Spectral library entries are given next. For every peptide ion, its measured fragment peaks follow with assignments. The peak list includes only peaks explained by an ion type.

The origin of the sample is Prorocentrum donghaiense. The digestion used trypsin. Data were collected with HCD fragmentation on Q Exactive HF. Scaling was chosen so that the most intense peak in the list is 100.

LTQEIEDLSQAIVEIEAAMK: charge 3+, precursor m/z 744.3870
	101.071:47 [immonium Q]
	102.055:46 [immonium E]
	104.053:59 [immonium M]
	129.102:16 [y1-H2O]
	130.086:7 [y1-NH3]
	147.112:29 [y1]
	187.143:19 [a2]
	197.128:14 [b2-H2O]
	215.138:44 [b2]
	278.153:25 [y2]
	287.133:14 [internal-SQA]
	325.185:14 [b3-H2O]
	342.202:12 [internal-IVE]
	343.199:17 [b3]
	349.188:28 [y3]
	358.159:8 [internal-IED]
	371.192:8 [internal-QEI]
	420.226:46 [y4]
	472.240:44 [b4]
	549.266:33 [y5]
	585.322:30 [b5]
	662.352:50 [y6]
	791.395:70 [y7]
	829.393:43 [b7]
	890.466:100 [y8]
	936.477:30 [y17-NH3++]
	942.472:16 [b8]
	1003.551:37 [y9]
	1074.580:22 [y10]
	1228.596:16 [b11]
Estimated confidence: 0.99

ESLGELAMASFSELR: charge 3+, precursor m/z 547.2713
	102.055:17 [a1]
	104.053:89 [immonium M]
	120.081:100 [immonium F]
	157.133:4 [internal-LA-CO]
	158.092:6 [y1-NH3]
	159.076:9 [internal-AS]
	175.090:16 [internal-AM-CO]
	175.118:32 [y1]
	185.129:6 [internal-LA]
	187.071:43 [internal-GE]
	189.087:4 [a2]
	199.071:7 [b2-H2O]
	203.084:8 [internal-AM]
	207.113:33 [internal-SF-CO]
	217.081:7 [b2]
	235.105:5 [internal-SF]
	243.135:5 [internal-EL]
	271.176:5 [y2-NH3]
	288.202:47 [y2]
	290.117:4 [internal-MAS]
	300.154:31 [internal-LGE]
	312.154:8 [b3-H2O]
	314.172:4 [internal-ELA]
	369.175:15 [b4-H2O]
	371.191:8 [internal-GELA]
	417.244:7 [y3]
	498.220:16 [b5-H2O]
	504.276:77 [y4]
	611.300:15 [b6-H2O]
	651.348:42 [y5]
	682.338:15 [b7-H2O]
	700.344:15 [b7]
	720.369:6 [y6-H2O]
	738.375:85 [y6]
	791.409:7 [y7-H2O]
	809.415:61 [y7]
	922.449:5 [y8-H2O]
	940.452:19 [y8]
Estimated confidence: 0.99